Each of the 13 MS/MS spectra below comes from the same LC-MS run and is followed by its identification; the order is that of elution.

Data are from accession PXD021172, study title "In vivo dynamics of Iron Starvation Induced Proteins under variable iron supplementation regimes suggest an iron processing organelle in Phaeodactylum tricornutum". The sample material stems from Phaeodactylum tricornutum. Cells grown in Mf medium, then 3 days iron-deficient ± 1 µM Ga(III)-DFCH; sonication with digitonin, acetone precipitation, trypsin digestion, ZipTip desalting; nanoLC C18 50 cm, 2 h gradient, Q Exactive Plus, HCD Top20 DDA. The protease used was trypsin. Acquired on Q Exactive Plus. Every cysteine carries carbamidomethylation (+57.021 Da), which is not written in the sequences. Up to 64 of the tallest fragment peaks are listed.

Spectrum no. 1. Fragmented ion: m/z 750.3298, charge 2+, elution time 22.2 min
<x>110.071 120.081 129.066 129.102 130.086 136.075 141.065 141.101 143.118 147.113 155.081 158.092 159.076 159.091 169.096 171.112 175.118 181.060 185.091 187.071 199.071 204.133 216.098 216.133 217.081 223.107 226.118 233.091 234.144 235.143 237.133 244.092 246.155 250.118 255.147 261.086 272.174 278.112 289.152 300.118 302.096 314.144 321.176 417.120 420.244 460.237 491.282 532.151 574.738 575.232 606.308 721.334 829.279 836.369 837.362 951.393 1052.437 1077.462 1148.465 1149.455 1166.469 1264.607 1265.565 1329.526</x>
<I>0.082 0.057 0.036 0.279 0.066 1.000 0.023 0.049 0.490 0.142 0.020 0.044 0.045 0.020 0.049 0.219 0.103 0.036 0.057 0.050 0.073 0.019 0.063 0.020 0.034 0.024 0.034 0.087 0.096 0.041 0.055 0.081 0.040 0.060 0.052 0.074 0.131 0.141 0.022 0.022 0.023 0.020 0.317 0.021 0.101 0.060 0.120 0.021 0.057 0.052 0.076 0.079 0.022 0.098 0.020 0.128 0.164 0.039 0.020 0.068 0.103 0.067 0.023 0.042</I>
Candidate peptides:
1. AVYNTDDDDAVSSK - 99%
Modifications: none; Precursor error: +1.8 ppm; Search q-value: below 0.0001; Order not fixed by the main ion series: A1-V2
Peak identities:
  147.113 y1
  234.144 y2
  321.176 y3
  420.244 y4
  491.282 y5
  606.308 y6
  721.334 y7
  836.369 y8
  951.393 y9
  1052.437 y10
  1166.469 y11
  171.112 b2
  129.102 y1-H2O
  130.086 y1-NH3
  216.133 y2-H2O
  1148.465 y11-H2O
  1149.455 y11-NH3
  574.738 y11-H2O 2+
  575.232 y11-NH3 2+
  143.118 a2
  159.076 int. DA-CO
  187.071 int. DA
  199.071 int. TD-H2O
  216.098 int. NT
  217.081 int. TD
  250.118 int. YN-CO
  278.112 int. YN
  302.096 int. DDA
  136.075 imm(Y)

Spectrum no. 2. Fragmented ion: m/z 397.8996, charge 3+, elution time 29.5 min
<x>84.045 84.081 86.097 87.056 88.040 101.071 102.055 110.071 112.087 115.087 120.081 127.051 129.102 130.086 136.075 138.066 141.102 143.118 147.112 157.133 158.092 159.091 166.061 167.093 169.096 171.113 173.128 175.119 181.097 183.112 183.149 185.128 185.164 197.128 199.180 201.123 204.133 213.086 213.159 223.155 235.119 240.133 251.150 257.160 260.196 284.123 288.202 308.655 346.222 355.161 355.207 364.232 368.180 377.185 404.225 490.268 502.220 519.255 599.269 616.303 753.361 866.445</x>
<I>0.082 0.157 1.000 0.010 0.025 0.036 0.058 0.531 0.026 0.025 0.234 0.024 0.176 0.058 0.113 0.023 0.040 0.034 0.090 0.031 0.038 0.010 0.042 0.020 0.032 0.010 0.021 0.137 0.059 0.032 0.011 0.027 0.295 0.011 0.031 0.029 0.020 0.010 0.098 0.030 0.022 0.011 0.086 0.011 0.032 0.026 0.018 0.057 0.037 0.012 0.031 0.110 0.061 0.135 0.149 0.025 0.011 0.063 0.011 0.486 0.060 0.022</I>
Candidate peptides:
1. LVLLHPDAASR - 99%
Modifications: none; Precursor error: -0.2 ppm; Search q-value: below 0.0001; Order not fixed by the main ion series: L1-V2, A8-S10
Peak identities:
  175.119 y1
  404.225 y4
  519.255 y5
  616.303 y6
  308.655 y6 2+
  753.361 y7
  377.185 y7 2+
  866.445 y8
  490.268 y9 2+
  213.159 b2
  158.092 y1-NH3
  502.220 y5-NH3
  368.180 y7-H2O 2+
  185.164 a2
  213.086 int. PD
  223.155 int. LH-CO
  235.119 int. HP
  251.150 int. LH
  284.123 int. PDA
  355.161 int. PDAA
  364.232 int. LLH
  86.097 imm(L/I)
  88.040 imm(D)
  110.071 imm(H)
  112.087 imm(R-NH3)

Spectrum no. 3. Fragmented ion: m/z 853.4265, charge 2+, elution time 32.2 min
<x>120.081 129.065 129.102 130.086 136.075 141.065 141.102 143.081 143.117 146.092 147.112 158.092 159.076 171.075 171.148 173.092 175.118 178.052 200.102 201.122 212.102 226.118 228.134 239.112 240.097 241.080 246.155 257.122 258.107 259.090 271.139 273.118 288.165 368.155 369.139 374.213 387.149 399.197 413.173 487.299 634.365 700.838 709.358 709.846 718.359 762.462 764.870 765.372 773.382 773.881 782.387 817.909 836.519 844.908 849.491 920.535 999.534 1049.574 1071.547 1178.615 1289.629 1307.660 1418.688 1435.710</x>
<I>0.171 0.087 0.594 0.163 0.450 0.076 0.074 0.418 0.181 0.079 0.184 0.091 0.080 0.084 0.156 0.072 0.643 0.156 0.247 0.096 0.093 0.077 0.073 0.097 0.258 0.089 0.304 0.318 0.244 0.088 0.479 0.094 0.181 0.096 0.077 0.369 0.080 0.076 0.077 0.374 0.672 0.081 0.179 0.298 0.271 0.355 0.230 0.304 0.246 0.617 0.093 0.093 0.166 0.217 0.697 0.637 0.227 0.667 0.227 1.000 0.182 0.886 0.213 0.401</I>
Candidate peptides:
1. AAQQEEEASKFLQAR - 99%
Modifications: none; Precursor error: -2.7 ppm; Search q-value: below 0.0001; Order not fixed by the main ion series: none
Peak identities:
  175.118 y1
  246.155 y2
  374.213 y3
  487.299 y4
  634.365 y5
  762.462 y6
  849.491 y7
  920.535 y8
  1049.574 y9
  1178.615 y10
  1307.660 y11
  1435.710 y12
  718.359 y12 2+
  782.387 y13 2+
  817.909 y14 2+
  143.081 b2
  271.139 b3
  399.197 b4
  158.092 y1-NH3
  1289.629 y11-H2O
  1418.688 y12-NH3
  709.358 y12-H2O 2+
  709.846 y12-NH3 2+
  773.382 y13-H2O 2+
  773.881 y13-NH3 2+
  844.908 precursor-NH3 2+
  141.065 int. AS-H2O
  159.076 int. AS
  200.102 int. AQ
  240.097 int. QE-H2O
  241.080 int. EE-H2O
  257.122 int. QQ
  258.107 int. QE
  259.090 int. EE
  369.139 int. QEE-H2O
  387.149 int. QEE
  120.081 imm(F)

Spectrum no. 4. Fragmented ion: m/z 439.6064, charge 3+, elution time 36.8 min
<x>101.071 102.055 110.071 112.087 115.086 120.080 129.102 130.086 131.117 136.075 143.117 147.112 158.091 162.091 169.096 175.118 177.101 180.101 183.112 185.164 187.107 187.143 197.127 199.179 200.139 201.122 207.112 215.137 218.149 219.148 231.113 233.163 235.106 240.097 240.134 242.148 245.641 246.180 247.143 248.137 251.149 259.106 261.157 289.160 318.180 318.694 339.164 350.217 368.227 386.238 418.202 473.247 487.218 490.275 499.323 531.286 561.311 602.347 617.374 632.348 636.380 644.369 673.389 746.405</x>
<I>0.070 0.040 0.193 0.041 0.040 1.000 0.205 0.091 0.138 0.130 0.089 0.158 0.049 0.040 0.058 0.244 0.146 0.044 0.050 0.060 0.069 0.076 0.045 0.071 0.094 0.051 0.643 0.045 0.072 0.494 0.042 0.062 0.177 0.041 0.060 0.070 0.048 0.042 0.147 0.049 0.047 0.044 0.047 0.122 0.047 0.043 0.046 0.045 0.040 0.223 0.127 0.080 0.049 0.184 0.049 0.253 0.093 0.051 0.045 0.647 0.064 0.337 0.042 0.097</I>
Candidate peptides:
1. LQQVLVHLPAAK - 90%
Modifications: none; Precursor error: -0.2 ppm; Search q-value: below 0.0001; Order not fixed by the main ion series: L1-Q2, Q3-L5, P9-A10
Peak identities:
  147.112 y1
  218.149 y2
  386.238 y4
  499.323 y5
  636.380 y6
  318.694 y6 2+
  368.227 y7 2+
  242.148 b2
  129.102 y1-H2O
  130.086 y1-NH3
  200.139 y2-H2O
  201.122 y2-NH3
  101.071 imm(Q)
  110.071 imm(H)

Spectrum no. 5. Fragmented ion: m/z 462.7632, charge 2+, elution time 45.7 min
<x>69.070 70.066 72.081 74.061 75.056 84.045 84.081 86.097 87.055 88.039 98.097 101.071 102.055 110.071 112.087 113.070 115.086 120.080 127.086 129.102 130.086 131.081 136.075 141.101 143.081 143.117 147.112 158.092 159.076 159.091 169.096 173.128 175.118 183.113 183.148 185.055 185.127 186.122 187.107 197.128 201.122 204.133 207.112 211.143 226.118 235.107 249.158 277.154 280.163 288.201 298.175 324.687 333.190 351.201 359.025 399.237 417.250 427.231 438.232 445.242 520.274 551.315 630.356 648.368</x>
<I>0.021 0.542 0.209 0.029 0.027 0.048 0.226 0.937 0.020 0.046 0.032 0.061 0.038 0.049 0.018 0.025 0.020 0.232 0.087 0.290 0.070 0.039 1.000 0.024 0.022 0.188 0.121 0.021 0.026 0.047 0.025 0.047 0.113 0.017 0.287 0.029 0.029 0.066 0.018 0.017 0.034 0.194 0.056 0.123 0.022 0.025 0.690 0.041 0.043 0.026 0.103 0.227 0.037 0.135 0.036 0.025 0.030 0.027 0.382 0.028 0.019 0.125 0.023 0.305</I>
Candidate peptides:
1. YIPISFGK - 99%
Modifications: none; Precursor error: +0.2 ppm; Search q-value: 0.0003; Order not fixed by the main ion series: Y1-I2
Peak identities:
  147.112 y1
  204.133 y2
  351.201 y3
  438.232 y4
  551.315 y5
  648.368 y6
  324.687 y6 2+
  277.154 b2
  129.102 y1-H2O
  130.086 y1-NH3
  186.122 y2-H2O
  187.107 y2-NH3
  333.190 y3-H2O
  630.356 y6-H2O
  249.158 a2
  173.128 int. IS-CO
  183.113 int. IS-H2O
  183.148 int. IP-CO
  201.122 int. IS
  207.112 int. SF-CO
  211.143 int. IP
  235.107 int. SF
  280.163 int. PIS-H2O
  298.175 int. PIS
  445.242 int. PISF
  70.066 imm(P)
  84.081 imm(K-NH3)
  86.097 imm(L/I)
  120.080 imm(F)
  136.075 imm(Y)

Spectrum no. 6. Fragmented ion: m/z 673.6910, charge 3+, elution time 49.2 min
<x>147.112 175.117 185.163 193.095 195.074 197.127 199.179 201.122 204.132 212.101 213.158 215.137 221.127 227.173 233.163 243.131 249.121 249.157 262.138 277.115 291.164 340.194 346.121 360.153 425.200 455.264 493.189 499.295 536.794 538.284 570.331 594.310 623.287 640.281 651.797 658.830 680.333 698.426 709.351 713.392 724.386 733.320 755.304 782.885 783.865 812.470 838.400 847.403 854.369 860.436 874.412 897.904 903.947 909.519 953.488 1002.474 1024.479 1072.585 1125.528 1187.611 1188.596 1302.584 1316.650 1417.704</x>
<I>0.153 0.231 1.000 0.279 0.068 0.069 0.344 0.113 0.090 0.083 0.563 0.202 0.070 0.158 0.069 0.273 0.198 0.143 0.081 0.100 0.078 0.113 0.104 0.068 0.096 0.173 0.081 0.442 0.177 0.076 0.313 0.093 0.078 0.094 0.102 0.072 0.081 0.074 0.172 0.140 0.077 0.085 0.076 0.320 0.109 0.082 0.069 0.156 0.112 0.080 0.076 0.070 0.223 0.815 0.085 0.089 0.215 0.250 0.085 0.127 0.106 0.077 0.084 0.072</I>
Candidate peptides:
1. LVLEFTEDYPNKAPQVR - 99%
Modifications: none; Precursor error: +1.9 ppm; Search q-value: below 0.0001; Order not fixed by the main ion series: P14-V16
Peak identities:
  175.117 y1
  499.295 y4
  570.331 y5
  698.426 y6
  812.470 y7
  909.519 y8
  455.264 y8 2+
  1072.585 y9
  536.794 y9 2+
  1187.611 y10
  594.310 y10 2+
  1316.650 y11
  658.830 y11 2+
  1417.704 y12
  709.351 y12 2+
  782.885 y13 2+
  847.403 y14 2+
  903.947 y15 2+
  953.488 y16 2+
  213.158 b2
  838.400 y14-H2O 2+
  185.163 a2
  212.101 int. PN
  215.137 int. LE-CO
  221.127 int. FT-CO
  243.131 int. LE
  249.121 int. FT
  277.115 int. EF
  340.194 int. PNK
  346.121 int. TED
  493.189 int. FTED

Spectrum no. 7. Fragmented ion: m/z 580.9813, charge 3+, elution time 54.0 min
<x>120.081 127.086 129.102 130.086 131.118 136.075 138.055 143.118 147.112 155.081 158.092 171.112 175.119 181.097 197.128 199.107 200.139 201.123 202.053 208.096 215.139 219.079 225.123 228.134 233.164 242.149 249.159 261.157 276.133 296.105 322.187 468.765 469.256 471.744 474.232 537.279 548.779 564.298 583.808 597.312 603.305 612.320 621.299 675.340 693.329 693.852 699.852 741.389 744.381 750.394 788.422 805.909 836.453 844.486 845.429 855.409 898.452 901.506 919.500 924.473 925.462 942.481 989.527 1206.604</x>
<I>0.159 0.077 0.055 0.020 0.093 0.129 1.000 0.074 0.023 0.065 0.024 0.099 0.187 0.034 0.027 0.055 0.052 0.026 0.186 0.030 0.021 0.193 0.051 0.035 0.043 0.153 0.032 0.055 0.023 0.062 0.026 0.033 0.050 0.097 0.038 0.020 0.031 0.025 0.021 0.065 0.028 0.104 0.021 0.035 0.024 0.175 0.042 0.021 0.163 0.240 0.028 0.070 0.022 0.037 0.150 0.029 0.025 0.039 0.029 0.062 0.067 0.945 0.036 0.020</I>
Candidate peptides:
1. LQLYGTEILESYRR - 90%
Modifications: none; Precursor error: +0.8 ppm; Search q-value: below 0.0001; Order not fixed by the main ion series: L1-Q2, T6-E7, I8-R13
Peak identities:
  175.119 y1
  468.765 y7 2+
  583.808 y9 2+
  612.320 y10 2+
  693.852 y11 2+
  750.394 y12 2+
  242.149 b2
  158.092 y1-NH3
  693.329 y5-NH3
  919.500 y7-NH3
  1206.604 y10-NH3
  741.389 y12-H2O 2+
  805.909 y13-NH3 2+
  225.123 b2-NH3
  136.075 imm(Y)

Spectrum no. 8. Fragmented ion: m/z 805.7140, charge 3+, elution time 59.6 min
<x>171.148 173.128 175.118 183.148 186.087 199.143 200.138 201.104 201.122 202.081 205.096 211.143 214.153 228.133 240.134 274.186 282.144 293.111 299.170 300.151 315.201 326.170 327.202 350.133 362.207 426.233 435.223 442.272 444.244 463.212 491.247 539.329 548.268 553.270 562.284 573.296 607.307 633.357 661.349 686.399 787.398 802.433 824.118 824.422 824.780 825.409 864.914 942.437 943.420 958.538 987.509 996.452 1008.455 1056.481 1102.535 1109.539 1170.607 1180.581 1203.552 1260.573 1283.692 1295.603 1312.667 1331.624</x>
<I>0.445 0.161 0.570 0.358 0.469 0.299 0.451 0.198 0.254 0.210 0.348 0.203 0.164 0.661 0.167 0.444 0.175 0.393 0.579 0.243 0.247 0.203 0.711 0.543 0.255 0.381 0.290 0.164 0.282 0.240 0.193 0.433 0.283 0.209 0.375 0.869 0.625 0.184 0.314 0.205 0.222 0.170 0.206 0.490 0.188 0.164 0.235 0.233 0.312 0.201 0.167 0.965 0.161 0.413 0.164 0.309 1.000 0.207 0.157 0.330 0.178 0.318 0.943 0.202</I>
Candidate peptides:
1. FGVPMGFGGPHAGFLSTSDQYSR - 90%
Modifications: none; Precursor error: +3.6 ppm; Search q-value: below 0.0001; Order not fixed by the main ion series: F1-G2, V3-M5, G6-H11, S16-D19, Q20-S22
Peak identities:
  175.118 y1
  553.270 y4
  943.420 y8
  1056.481 y9
  1203.552 y10
  1260.573 y11
  1331.624 y12
  942.437 y18 2+
  205.096 b2
  463.212 y8-H2O 2+
Probable second peptide in the scan: NIVIPDGVTVEINAR (2+, m/z 805.45): b2 228.133, b3 327.202, y7 802.433, y11 1170.607, y12 1283.692

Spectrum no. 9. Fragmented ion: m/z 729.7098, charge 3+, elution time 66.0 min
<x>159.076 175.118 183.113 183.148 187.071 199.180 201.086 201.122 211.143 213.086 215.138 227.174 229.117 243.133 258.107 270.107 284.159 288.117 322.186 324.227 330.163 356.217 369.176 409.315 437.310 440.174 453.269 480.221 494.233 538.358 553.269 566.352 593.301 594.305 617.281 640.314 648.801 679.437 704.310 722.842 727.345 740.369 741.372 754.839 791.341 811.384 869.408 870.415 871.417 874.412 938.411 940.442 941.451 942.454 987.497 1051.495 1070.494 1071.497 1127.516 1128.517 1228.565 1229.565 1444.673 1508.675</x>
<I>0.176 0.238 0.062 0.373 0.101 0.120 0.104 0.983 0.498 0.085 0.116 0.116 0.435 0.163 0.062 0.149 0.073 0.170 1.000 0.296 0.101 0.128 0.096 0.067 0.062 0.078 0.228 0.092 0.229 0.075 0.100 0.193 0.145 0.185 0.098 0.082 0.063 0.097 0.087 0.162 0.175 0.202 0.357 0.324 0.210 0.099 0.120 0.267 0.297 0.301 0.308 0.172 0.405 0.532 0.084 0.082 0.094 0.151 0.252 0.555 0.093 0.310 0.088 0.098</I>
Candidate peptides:
1. LPLLELPDGSTIFSSHSM(+15.99)AR - 99%
Modifications: oxidation on M18; Precursor error: +1.6 ppm; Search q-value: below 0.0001; Order not fixed by the main ion series: L1-P2, P7-D8, G9-T11, S17-A19
Peak identities:
  175.118 y1
  480.221 y4
  617.281 y5
  704.310 y6
  791.341 y7
  938.411 y8
  1051.495 y9
  648.801 y12 2+
  1508.675 y14
  754.839 y14 2+
  811.384 y15 2+
  211.143 b2
  324.227 b3
  437.310 b4
  566.352 b5
  679.437 b6
  640.314 y6-CH4SO
  727.345 y7-CH4SO
  874.412 y8-CH4SO
  987.497 y9-CH4SO
  1444.673 y14-CH4SO
  722.842 y14-CH4SO 2+
  183.148 a2
  409.315 a4
  538.358 a5
  270.107 int. PDG
  356.217 int. LLE
  453.269 int. PLLE

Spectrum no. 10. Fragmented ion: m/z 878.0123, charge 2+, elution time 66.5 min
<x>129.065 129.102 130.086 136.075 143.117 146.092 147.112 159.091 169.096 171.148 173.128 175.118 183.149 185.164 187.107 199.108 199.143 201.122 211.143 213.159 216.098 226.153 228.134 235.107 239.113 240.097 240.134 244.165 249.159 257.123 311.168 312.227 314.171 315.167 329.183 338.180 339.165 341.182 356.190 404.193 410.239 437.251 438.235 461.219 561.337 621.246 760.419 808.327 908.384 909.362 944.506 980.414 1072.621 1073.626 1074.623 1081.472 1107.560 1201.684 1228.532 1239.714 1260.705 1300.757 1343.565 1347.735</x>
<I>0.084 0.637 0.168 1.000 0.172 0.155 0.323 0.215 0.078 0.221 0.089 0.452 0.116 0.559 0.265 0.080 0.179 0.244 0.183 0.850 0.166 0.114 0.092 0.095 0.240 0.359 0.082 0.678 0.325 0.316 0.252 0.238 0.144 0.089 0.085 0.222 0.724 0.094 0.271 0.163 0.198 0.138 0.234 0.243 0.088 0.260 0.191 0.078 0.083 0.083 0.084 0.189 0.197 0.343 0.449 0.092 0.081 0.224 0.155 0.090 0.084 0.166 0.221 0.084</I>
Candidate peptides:
1. QQVVVNTLLAQGFIPK - 90%
Modifications: none; Precursor error: +0.6 ppm; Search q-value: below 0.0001; Order not fixed by the main ion series: N6-Q11, G12-I14
Peak identities:
  147.112 y1
  244.165 y2
  561.337 y5
  1201.684 y11
  1300.757 y12
  257.123 b2
  356.190 b3
  129.102 y1-H2O
  130.086 y1-NH3
  226.153 y2-H2O
  239.113 b2-H2O
  240.097 b2-NH3
  338.180 b3-H2O
  339.165 b3-NH3
  437.251 b4-H2O
  438.235 b4-NH3
  311.168 int. NTL-H2O
  315.167 int. VNT
  329.183 int. NTL
  404.193 int. AQGF

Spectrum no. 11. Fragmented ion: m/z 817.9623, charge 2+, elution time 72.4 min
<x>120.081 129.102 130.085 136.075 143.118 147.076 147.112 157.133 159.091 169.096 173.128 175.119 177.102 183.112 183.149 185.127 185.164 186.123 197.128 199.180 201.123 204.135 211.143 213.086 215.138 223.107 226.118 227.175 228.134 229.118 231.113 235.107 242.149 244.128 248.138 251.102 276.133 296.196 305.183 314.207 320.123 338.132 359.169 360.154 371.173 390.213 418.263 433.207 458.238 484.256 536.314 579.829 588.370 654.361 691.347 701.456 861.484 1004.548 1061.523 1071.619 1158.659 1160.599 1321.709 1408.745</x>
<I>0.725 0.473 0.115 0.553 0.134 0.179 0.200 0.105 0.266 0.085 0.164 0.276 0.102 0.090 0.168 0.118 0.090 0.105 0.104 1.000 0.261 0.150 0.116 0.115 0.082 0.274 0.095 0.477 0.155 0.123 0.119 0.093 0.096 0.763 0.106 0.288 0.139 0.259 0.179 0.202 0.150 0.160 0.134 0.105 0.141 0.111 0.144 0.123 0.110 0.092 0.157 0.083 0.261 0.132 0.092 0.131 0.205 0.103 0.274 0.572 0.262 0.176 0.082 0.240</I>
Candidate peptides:
1. LISYSPLCLGLLTGK - 99%
Modifications: only the fixed ones; Precursor error: -0.8 ppm; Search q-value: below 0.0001; Order not fixed by the main ion series: P6-L7, G10-L11
Peak identities:
  147.112 y1
  204.135 y2
  305.183 y3
  418.263 y4
  588.370 y6
  701.456 y7
  861.484 y8
  1071.619 y10
  536.314 y10 2+
  1158.659 y11
  579.829 y11 2+
  1321.709 y12
  1408.745 y13
  227.175 b2
  314.207 b3
  129.102 y1-H2O
  130.085 y1-NH3
  186.123 y2-H2O
  296.196 b3-H2O
  199.180 a2
  320.123 int. SYS-H2O
  338.132 int. SYS
  371.173 int. PLC
  484.256 int. PLCL
  654.361 int. PLCLGL
  136.075 imm(Y)

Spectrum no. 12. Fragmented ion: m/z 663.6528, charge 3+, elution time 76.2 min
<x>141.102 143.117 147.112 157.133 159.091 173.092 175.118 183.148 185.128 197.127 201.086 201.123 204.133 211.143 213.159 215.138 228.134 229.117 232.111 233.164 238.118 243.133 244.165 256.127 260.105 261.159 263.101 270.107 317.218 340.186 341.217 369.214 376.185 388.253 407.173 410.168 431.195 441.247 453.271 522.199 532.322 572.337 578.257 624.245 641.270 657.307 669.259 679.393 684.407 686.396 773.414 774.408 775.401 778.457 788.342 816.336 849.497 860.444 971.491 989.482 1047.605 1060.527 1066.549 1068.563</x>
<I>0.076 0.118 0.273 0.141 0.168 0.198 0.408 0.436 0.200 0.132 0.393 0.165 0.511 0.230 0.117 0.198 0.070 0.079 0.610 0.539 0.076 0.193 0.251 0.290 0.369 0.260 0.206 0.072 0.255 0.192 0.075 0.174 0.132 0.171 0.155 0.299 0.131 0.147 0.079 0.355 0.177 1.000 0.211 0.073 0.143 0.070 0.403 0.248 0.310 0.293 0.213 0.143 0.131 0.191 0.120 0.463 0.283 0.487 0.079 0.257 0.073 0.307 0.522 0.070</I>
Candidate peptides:
1. CVFDFFIAESSNPSALGK - 99%
Modifications: only the fixed ones; Precursor error: +0.8 ppm; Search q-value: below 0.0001; Order not fixed by the main ion series: C1-V2, S11-N12, P13-S14
Peak identities:
  147.112 y1
  204.133 y2
  317.218 y3
  388.253 y4
  572.337 y6
  773.414 y8
  860.444 y9
  989.482 y10
  1060.527 y11
  260.105 b2
  407.173 b3
  522.199 b4
  669.259 b5
  816.336 b6
  232.111 a2
  641.270 a5
  788.342 a6
  157.133 int. IA-CO
  173.092 int. AE-CO
  185.128 int. IA
  201.086 int. AE
  233.164 int. FI-CO
  238.118 int. PSA-H2O
  256.127 int. PSA
  261.159 int. FI
  263.101 int. FD
  369.214 int. PSAL
  410.168 int. FDF

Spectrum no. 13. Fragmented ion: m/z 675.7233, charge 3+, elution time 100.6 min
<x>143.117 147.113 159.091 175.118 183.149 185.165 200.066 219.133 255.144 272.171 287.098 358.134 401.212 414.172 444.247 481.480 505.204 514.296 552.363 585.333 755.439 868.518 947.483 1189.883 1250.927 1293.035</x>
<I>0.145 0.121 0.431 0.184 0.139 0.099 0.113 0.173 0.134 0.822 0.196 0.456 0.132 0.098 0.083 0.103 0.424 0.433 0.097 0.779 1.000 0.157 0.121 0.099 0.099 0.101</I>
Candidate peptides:
1. AAGITWLFSPLLGIALEPR - 90%
Modifications: none; Precursor error: +1.1 ppm; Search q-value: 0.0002; Order not fixed by the main ion series: A1-L11, G13-I14
Peak identities:
  175.118 y1
  272.171 y2
  401.212 y3
  514.296 y4
  585.333 y5
  755.439 y7
  868.518 y8
  255.144 y2-NH3
  159.091 imm(W)